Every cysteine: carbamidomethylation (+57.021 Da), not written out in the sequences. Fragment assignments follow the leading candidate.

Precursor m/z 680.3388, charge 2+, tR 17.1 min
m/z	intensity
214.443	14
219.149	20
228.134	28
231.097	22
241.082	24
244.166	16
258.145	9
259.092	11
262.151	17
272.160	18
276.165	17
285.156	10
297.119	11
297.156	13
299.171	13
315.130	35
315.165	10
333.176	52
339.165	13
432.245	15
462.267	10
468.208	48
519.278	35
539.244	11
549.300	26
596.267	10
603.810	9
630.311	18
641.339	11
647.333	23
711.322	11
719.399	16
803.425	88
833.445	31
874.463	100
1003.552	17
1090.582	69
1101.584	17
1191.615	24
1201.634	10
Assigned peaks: int(GK(+42.01)) at 228.134 | a2 at 231.097 | b2-H2O at 241.082 | y2-H2O at 258.145 | b2 at 259.092 | int(GVQ) at 285.156 | int(GK(+42.01)A) at 299.171 | y3-H2O at 315.165 | y3 at 333.176 | y4 at 432.245 | b4-H2O at 468.208 | y5 at 519.278 | b5-H2O at 539.244 | b6-H2O at 596.267 | y6-NH3 at 630.311 | y6 at 647.333 | y8 at 803.425 | y9 at 874.463 | y11 at 1101.584
Putative IDs:
* EEGK(+42.01)AGVQSVGEK - near certain, 98%
Elemental formula: C56H94N16O23; Monoisotopic mass: 1358.6678 Da; Precursor mass error: -3.5 ppm; Backbone bonds with an ion: 7 of 12; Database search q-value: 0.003; Source protein: Zinc finger CCCH domain-containing protein 18 (ZC3H18, Q86VM9); Order not shown by the fragments: G3-K4, G6-V7, G11-K13

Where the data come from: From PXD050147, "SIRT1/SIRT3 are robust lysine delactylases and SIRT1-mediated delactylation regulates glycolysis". The sample derives from Homo sapiens. Sample conditions: strain: HepG2; material: cells; health: hepatoblastoma; genotype: wild type; extract: lysine acetylation peptide enrichment (pan anti-Kac). Protein cleavage by trypsin. Recorded with HCD fragmentation (instrument: Q Exactive HF).